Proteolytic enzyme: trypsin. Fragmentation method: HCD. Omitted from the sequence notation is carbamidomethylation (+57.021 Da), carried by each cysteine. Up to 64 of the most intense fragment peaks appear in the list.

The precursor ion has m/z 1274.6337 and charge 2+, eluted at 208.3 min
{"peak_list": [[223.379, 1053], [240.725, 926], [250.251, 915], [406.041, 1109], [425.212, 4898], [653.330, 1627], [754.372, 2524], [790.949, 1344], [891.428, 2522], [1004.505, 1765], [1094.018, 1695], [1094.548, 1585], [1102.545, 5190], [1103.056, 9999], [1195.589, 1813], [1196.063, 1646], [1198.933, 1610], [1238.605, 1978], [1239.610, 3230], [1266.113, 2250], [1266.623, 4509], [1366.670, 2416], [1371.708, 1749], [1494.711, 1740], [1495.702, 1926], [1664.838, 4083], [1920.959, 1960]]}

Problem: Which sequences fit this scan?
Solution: ASWPSVQQGLQQSFLHTLDSYR
Probability correct: 99%

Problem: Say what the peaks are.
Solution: {"y19++ isotope": 1103.06, "y19++": 1102.55, "y3+": 425.21, "p-NH3++ isotope": 1266.62, "y14+": 1664.84, "y6+": 754.37, "y7+": 891.43, "y11+": 1366.67, "p-NH3++": 1266.11, "y10+": 1238.61, "y16+": 1920.96, "y12+ isotope": 1495.70, "y20++": 1195.59, "y8+": 1004.51, "y12+": 1494.71, "y5+": 653.33}

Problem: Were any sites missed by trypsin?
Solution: The peptide contains none.